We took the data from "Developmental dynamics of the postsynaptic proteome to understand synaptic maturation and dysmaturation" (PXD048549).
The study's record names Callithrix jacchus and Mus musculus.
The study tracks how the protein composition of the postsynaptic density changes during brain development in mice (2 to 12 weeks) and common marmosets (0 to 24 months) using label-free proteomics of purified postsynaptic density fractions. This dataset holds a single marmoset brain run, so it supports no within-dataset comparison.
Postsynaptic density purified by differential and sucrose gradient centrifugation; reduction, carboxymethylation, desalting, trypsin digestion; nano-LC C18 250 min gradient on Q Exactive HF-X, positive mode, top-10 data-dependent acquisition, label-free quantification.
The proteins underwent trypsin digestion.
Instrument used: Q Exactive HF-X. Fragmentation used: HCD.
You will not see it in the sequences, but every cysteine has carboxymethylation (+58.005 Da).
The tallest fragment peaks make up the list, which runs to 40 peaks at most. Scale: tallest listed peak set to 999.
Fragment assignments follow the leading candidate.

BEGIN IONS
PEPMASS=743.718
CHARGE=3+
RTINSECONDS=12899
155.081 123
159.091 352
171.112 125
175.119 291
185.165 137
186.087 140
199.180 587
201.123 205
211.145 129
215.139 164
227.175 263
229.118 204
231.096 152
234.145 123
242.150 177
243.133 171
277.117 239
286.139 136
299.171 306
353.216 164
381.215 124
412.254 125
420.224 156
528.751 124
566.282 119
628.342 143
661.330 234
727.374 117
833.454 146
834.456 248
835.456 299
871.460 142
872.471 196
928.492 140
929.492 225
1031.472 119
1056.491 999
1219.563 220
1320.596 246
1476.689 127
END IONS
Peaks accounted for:
1056.491 → y9
199.180 → a2
159.091 → immonium W
299.171 → int. LQG
227.175 → b2
1320.596 → y11
1219.563 → y10
201.123 → int. VT
229.118 → int. VE
242.150 → int. LQ
420.224 → y3
186.087 → int. QG
286.139 → int. VEG
1476.689 → y13
171.112 → int. GL
412.254 → b4
528.751 → y9^2+
234.145 → y2
First choice: ILQGLVEGVTYPACHGIWSK
Certainty: 90%
Modifications: only the fixed ones
Molecular formula: C102H157N25O29S
Calculated mass: 2228.1300 Da
Bonds covered: 8 of 19
Observed mass: 2228.132 Da
Residues whose order the peaks leave open: Q3-G4, L5-E7, G8-V9, P12-I17, S19-K20